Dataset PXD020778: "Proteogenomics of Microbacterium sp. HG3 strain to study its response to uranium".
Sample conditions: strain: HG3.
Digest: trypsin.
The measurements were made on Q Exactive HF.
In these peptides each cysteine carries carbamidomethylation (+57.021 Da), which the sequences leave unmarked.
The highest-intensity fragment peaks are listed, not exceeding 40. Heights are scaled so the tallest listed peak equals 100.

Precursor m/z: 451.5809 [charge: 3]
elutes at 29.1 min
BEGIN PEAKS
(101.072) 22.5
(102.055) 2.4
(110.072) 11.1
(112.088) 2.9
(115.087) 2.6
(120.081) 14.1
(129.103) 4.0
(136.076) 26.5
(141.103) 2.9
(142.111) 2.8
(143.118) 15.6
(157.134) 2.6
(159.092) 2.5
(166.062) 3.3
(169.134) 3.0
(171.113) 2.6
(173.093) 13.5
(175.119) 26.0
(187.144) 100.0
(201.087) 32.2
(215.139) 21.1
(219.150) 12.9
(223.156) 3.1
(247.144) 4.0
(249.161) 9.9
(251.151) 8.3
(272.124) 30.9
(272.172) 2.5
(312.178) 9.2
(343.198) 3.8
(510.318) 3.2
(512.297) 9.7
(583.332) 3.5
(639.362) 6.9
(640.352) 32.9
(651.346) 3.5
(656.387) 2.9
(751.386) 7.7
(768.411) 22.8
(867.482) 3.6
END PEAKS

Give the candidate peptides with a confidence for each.
TLAEAVQGASIHR [confident, 99%]

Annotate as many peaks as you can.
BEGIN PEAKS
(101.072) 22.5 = imm. Q
(102.055) 2.4 = imm. E
(110.072) 11.1 = imm. H
(112.088) 2.9 = imm. R-NH3
(115.087) 2.6 = unassigned
(120.081) 14.1 = unassigned
(129.103) 4.0 = unassigned
(136.076) 26.5 = unassigned
(141.103) 2.9 = unassigned
(142.111) 2.8 = unassigned
(143.118) 15.6 = int. AV-CO
(157.134) 2.6 = unassigned
(159.092) 2.5 = unassigned
(166.062) 3.3 = unassigned
(169.134) 3.0 = unassigned
(171.113) 2.6 = int. AV
(173.093) 13.5 = int. AE-CO
(175.119) 26.0 = y1
(187.144) 100.0 = a2
(201.087) 32.2 = int. AE
(215.139) 21.1 = b2
(219.150) 12.9 = unassigned
(223.156) 3.1 = int. IH-CO
(247.144) 4.0 = unassigned
(249.161) 9.9 = unassigned
(251.151) 8.3 = int. IH
(272.124) 30.9 = int. AEA
(272.172) 2.5 = unassigned
(312.178) 9.2 = y2
(343.198) 3.8 = unassigned
(510.318) 3.2 = unassigned
(512.297) 9.7 = y4
(583.332) 3.5 = y5
(639.362) 6.9 = unassigned
(640.352) 32.9 = y6
(651.346) 3.5 = unassigned
(656.387) 2.9 = unassigned
(751.386) 7.7 = y7-NH3
(768.411) 22.8 = y7
(867.482) 3.6 = y8
END PEAKS

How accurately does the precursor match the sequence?
m/z calculated: 451.5809. Resulting error: 0.0 ppm.

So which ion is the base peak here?
Peak at m/z 187.144, assigned a2: the first 2 residues (TL), charge 1+, minus CO.